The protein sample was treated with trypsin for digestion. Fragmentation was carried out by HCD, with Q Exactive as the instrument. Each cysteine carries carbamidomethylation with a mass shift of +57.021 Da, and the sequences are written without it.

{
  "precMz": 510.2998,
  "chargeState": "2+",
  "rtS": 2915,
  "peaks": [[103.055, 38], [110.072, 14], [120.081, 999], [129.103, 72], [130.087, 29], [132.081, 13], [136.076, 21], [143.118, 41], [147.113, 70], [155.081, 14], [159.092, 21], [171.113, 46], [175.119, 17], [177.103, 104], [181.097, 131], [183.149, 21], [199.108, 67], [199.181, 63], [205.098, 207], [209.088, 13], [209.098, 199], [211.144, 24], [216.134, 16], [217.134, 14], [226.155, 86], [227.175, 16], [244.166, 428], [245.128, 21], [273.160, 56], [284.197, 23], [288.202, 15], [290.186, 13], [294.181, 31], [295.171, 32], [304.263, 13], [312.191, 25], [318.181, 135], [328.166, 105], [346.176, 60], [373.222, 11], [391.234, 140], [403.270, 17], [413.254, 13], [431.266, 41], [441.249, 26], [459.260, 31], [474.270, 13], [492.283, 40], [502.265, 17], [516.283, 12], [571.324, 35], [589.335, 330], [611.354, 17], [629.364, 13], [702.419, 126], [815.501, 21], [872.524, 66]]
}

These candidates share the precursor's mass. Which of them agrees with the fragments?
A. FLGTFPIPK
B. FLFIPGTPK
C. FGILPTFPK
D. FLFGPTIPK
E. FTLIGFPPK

FGILPTFPK, labeled C.

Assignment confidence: 0.99
Peaks accounted for:
imm F 120.081
y1-H2O 129.103
y1-NH3 130.087
GI-CO internal 143.118
y1 147.113
GI internal 171.113
a2 177.103
PT-H2O internal 181.097
LP-CO internal 183.149
PT internal 199.108
IL-CO internal 199.181
b2 205.098
LP internal 211.144
FP-CO internal 217.134
y2-H2O 226.155
IL internal 227.175
y2 244.166
FP internal 245.128
GIL internal 284.197
a3 290.186
LPT-H2O internal 294.181
y5²⁺ 295.171
LPT internal 312.191
b3 318.181
PTF-H2O internal 328.166
PTF internal 346.176
y3-H2O 373.222
y3 391.234
a4 403.270
b4-H2O 413.254
b4 431.266
LPTF internal 459.260
y4-H2O 474.270
y4 492.283
y5-H2O 571.324
y5 589.335
b6-H2O 611.354
b6 629.364
y6 702.419
y7 815.501
y8 872.524